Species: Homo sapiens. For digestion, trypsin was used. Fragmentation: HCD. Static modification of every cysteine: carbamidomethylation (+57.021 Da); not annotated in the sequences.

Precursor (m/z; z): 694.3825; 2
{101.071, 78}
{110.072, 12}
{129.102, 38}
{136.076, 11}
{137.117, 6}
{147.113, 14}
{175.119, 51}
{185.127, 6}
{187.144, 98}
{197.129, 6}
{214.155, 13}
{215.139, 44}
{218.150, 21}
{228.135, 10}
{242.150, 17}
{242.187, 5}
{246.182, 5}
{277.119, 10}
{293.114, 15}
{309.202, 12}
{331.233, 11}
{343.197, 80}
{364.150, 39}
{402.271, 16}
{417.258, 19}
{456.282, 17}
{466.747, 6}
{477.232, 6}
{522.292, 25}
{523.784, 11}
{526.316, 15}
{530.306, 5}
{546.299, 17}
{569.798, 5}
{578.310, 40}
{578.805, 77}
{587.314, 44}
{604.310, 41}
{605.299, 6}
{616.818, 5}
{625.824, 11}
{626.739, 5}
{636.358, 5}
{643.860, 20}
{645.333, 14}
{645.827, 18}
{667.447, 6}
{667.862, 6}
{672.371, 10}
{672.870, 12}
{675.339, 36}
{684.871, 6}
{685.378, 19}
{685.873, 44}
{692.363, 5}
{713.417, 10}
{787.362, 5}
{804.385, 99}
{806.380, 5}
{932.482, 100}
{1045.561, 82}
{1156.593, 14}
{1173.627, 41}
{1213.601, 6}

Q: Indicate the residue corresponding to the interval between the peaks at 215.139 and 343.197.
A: The interval measures 128.058 and matches glutamine (Q), residue mass 128.059.

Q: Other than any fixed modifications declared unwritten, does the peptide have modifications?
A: No, none.

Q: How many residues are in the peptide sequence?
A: Number of residues: 11.

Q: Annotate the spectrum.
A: 101.07: Imm-Q, 175.12: y(1), 187.14: a(2), 197.13: b(2)-H2O, 214.16: int(LQ-CO), 215.14: b(2), 242.15: int(LQ), 242.19: int(LK), 343.20: b(3), 417.26: y(3), 456.28: b(4), 466.75: y(7)²⁺, 546.30: y(4), 578.31: y(9)-H2O²⁺, 578.81: y(9)-NH3²⁺, 587.31: y(9)²⁺, 643.86: y(10)²⁺, 675.34: y(5), 685.38: parent-H2O²⁺, 685.87: parent-NH3²⁺, 713.42: b(6), 787.36: y(6)-NH3, 804.39: y(6), 932.48: y(7), 1045.56: y(8), 1156.59: y(9)-NH3, 1173.63: y(9)

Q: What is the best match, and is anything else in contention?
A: TLQLKEEENKR - high

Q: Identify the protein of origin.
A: RB1-inducible coiled-coil protein 1 (RB1CC1, Q8TDY2), residues 1465 to 1475.

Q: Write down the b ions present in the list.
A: b2, b3, b4 and b6.

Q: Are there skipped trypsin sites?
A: Count: 2. Location: after K5 and K10.

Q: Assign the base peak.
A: The signal at m/z 932.482 is annotated y(7): the last 7 residues (KEEENKR), charge 1+.